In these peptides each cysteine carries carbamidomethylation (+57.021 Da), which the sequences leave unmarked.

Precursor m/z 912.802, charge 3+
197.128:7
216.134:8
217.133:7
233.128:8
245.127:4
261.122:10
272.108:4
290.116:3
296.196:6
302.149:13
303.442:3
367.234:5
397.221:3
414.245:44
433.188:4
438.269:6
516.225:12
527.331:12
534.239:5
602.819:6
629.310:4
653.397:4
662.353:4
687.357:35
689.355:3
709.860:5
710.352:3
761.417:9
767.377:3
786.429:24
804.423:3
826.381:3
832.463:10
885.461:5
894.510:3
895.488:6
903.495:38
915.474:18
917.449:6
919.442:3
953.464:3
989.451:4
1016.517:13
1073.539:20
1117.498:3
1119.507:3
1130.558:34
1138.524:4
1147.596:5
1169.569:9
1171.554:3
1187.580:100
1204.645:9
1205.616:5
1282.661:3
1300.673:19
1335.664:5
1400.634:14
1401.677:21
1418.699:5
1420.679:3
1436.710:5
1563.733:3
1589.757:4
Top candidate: YSSKPVVAAPFGMTLGGGTEVCLPAAR, probability 99%
Molecular formula: C121H194N32O36S2 | Cleavages seen: 17 of 26 | Protein: Enoyl-CoA hydratase/3-hydroxyacyl-CoA dehydrogenase (BATR1942_14340, A0ABM5M0Z0) | Location: 570-596 | Organism: Bacillus atrophaeus | Neutral mass: 2735.384 Da
Annotated peaks: 1187.580 y12, 414.245 y4, 903.495 b9, 687.357 y6, 1130.558 y11, 786.429 y7, 1073.539 y10, 1300.673 y13, 915.474 y8, 1016.517 y9, 302.149 internal PFG, 527.331 y5, 832.463 b8, 1169.569 y12-H2O, 761.417 b7, 1204.645 b12, 216.134 internal SK, 197.128 internal PV, 217.133 internal PF-CO, 438.269 internal PVVAA, 602.819 b12²⁺, 296.196 internal PVV, 917.449 y18²⁺, 534.239 internal PFGMT, 367.234 internal PVVA, 1147.596 b11, 1335.664 b13, 709.860 b14-H2O²⁺, 1436.710 b14, 1418.699 b14-H2O, 245.127 internal PF, 272.108 internal GMT-H2O, 433.188 internal PFGM, 1589.757 y16, 662.353 b6, 1282.661 y13-H2O, 710.352 b14-NH3²⁺, 290.116 internal GMT, 397.221 y4-NH3

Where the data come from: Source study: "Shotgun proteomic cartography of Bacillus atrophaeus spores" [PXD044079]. Sample origin: Bacillus atrophaeus ATCC 9372. Experimental condition: strain: ATCC 9372; material: spores; extract: SDS-PAGE single band, trypsin digest. Digestion was done with trypsin. MS instrument: Q Exactive HF.